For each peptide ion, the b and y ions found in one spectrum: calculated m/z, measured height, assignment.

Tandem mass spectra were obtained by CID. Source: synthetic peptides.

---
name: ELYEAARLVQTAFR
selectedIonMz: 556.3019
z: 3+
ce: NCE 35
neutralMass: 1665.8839
masses: [175.12, 197.12, 243.13, 247.64, 322.19, 361.20, 393.22, 406.20, 417.21, 417.75, 494.27, 495.80, 531.31, 535.24, 587.32, 606.28, 622.33, 637.84, 673.36, 677.31, 712.89, 721.40, 746.89, 769.43, 833.42, 834.48, 946.50, 990.58, 1045.57, 1061.62, 1132.66, 1173.63, 1345.71]
heights: [17, 15, 39, 11, 103, 30, 111, 13, 10, 18, 271, 297, 262, 26, 50, 29, 999, 36, 14, 9, 270, 69, 2, 10, 10, 29, 38, 1, 12, 1, 1, 1, 1]
annotation: ["y_1", "y_3++", "b_2", "y_4++", "y_2", "y_6++", "y_3", "b_3", "b_7++", "y_7++", "y_4", "y_8++", "y_9++", "b_4", "b_10++", "b_5", "y_5", "b_11++", "b_12++", "b_6", "y_12++", "y_6", "b_13++", "y_13++", "b_7", "y_7", "b_8", "y_8", "b_9", "y_9", "y_10", "b_10", "b_12"]

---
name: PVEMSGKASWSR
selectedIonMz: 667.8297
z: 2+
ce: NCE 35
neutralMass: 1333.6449
masses: [197.13, 262.15, 326.17, 365.18, 367.70, 396.21, 439.73, 444.22, 448.23, 457.21, 505.25, 535.26, 537.26, 544.24, 569.77, 601.27, 606.30, 619.30, 729.36, 734.39, 791.42, 800.40, 878.45, 887.43, 1009.49, 1073.51, 1138.53, 1160.54, 1237.60]
heights: [76, 43, 314, 3, 17, 14, 26, 11, 75, 135, 167, 271, 18, 111, 999, 49, 555, 379, 182, 144, 556, 111, 748, 54, 515, 48, 477, 77, 22]
annotation: ["b_2", "y_2", "b_3", "b_7++", "y_6++", "y_7++", "y_8++", "b_9++", "y_3", "b_4", "y_9++", "y_4", "b_10++", "b_5", "y_10++", "b_6", "y_5", "y_11++", "b_7", "y_6", "y_7", "b_8", "y_8", "b_9", "y_9", "b_10", "y_10", "b_11", "y_11"]

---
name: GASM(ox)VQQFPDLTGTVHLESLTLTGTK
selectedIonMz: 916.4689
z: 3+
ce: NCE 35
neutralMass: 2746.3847
masses: [305.18, 363.13, 367.23, 406.23, 462.20, 475.26, 519.31, 531.81, 590.26, 600.34, 620.36, 649.87, 700.39, 718.32, 728.90, 733.45, 779.43, 820.48, 835.97, 843.40, 865.39, 893.48, 949.52, 962.44, 964.46, 1007.98, 1062.60, 1064.52, 1077.47, 1171.59, 1190.55, 1199.66, 1222.11, 1250.62, 1291.60, 1298.73, 1301.15, 1348.62, 1399.78, 1449.67, 1456.80, 1548.74, 1557.85, 1670.93, 1685.80, 1883.01]
heights: [48, 99, 8, 34, 315, 52, 22, 13, 367, 192, 95, 43, 192, 666, 555, 67, 497, 178, 627, 91, 999, 200, 265, 6, 64, 72, 256, 144, 55, 53, 80, 308, 7, 6, 128, 65, 34, 11, 8, 21, 76, 12, 30, 24, 6, 33]
annotation: ["y_3", "b_4", "y_7++", "y_4", "b_5", "y_9++", "y_5", "y_10++", "b_6", "y_11++", "y_6", "y_12++", "y_13++", "b_7", "y_14++", "y_7", "y_15++", "y_8", "y_16++", "b_16++", "b_8", "y_17++", "y_9", "b_9", "b_18++", "b_19++", "y_10", "b_20++", "b_10", "b_22++", "b_11", "y_11", "b_23++", "b_24++", "b_12", "y_12", "b_25++", "b_13", "y_13", "b_14", "y_14", "b_15", "y_15", "y_16", "b_16", "y_18"]

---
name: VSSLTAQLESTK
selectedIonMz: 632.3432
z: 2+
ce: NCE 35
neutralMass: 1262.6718
masses: [187.11, 248.16, 274.14, 335.19, 353.19, 387.22, 439.23, 464.24, 488.27, 495.78, 539.29, 559.31, 577.32, 582.81, 687.37, 705.38, 776.41, 800.45, 877.46, 929.49, 990.55, 1016.53, 1077.58, 1117.57, 1164.61]
heights: [37, 54, 28, 485, 24, 86, 18, 360, 123, 18, 246, 121, 260, 115, 139, 361, 715, 177, 999, 330, 147, 32, 403, 36, 61]
annotation: ["b_2", "y_2", "b_3", "y_3", "y_6++", "b_4", "y_8++", "y_4", "b_5", "y_9++", "y_10++", "b_6", "y_5", "y_11++", "b_7", "y_6", "y_7", "b_8", "y_8", "b_9", "y_9", "b_10", "y_10", "b_11", "y_11"]

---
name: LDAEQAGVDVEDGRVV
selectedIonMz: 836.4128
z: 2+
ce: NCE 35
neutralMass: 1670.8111
masses: [300.16, 373.26, 429.20, 430.28, 494.26, 545.30, 557.26, 558.29, 622.32, 628.29, 674.35, 685.32, 686.84, 722.36, 728.34, 773.42, 777.87, 779.87, 784.38, 888.44, 899.41, 987.51, 998.48, 1044.53, 1115.57, 1127.52, 1242.55, 1243.63, 1299.57, 1372.67, 1443.71, 1455.67, 1554.74, 1558.73]
heights: [26, 19, 66, 213, 12, 237, 154, 33, 31, 199, 422, 63, 43, 73, 277, 270, 791, 15, 374, 950, 158, 177, 224, 999, 490, 107, 108, 201, 19, 23, 10, 34, 1, 1]
annotation: ["b_3", "y_3", "b_4", "y_4", "y_9++", "y_5", "b_5", "y_11++", "y_12++", "b_6", "y_6", "b_7", "y_13++", "y_14++", "b_14++", "y_7", "b_15++", "y_15++", "b_8", "y_8", "b_9", "y_9", "b_10", "y_10", "y_11", "b_11", "b_12", "y_12", "b_13", "y_13", "y_14", "b_14", "b_15", "y_15"]

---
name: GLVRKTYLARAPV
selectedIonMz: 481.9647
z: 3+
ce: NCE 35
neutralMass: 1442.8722
masses: [171.11, 213.64, 215.14, 257.16, 270.18, 286.18, 313.70, 328.22, 395.23, 409.75, 426.28, 442.28, 445.76, 466.29, 501.81, 509.81, 513.31, 554.38, 579.86, 587.86, 615.38, 626.40, 637.39, 655.42, 693.93, 789.46, 818.49, 890.51, 931.57, 1002.61, 1018.60]
heights: [37, 4, 65, 3, 10, 26, 43, 150, 1, 140, 65, 105, 25, 117, 26, 14, 999, 768, 73, 81, 162, 818, 918, 116, 5, 268, 42, 35, 2, 2, 4]
annotation: ["b_2", "b_4++", "y_2", "y_5++", "b_3", "y_3", "y_6++", "b_6++", "y_7++", "b_7++", "b_4", "y_4", "y_8++", "b_8++", "b_9++", "y_9++", "y_5", "b_5", "b_10++", "y_10++", "b_11++", "y_6", "y_11++", "b_6", "y_12++", "y_7", "b_7", "y_8", "b_8", "b_9", "y_9"]